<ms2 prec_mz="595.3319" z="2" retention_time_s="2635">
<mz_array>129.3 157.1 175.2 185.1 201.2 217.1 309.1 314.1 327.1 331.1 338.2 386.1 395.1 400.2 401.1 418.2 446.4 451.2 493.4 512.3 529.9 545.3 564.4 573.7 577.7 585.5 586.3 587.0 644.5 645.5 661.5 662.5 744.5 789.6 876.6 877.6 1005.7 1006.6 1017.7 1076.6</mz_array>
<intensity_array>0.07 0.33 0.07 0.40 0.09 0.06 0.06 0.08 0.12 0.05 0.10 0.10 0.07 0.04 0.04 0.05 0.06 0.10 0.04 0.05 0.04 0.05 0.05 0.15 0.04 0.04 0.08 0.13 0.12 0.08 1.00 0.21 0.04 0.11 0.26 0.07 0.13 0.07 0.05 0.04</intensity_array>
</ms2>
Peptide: LAESQPILYR
Posterior probability: 0.99
Modified residues: none
Molecular formula: C54H88N14O16
Calculated monoisotopic mass: 1188.6503 Da
Intensity explained: 71%
Bonds covered: 9 of 9
Protein match: NADH-quinone oxidoreductase subunit L (nuoL, A0A1S1P1H6)
Protein positions: 603-612
Taxon: Methylorubrum extorquens
Observed mass: 1188.649 Da
Residues the ladder does not order: none
Fragment annotation:
a2: 157.1
y1: 175.2
b2: 185.1
b3: 314.1
y5²⁺: 331.1
y2: 338.2
y3: 451.2
b5-NH3: 512.3
y9-H2O²⁺: 529.9
y4: 564.4
parent-H2O²⁺: 586.3
y5-NH3: 644.5
y5: 661.5
y5 13C: 662.5
y6: 789.6
y7: 876.6
y7 13C: 877.6
y8: 1005.7
y8 13C: 1006.6
y9: 1076.6

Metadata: organism=Methylorubrum extorquens PA1. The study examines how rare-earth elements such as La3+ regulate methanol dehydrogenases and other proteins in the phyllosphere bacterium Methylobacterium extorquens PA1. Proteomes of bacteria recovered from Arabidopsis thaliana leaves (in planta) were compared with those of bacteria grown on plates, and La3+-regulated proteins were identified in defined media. Sample conditions: strain: PA1; material: bacterial cells. Digestion was done with trypsin. Acquired on Orbitrap Fusion with HCD. Fragment m/z values are accurate only to about 0.5.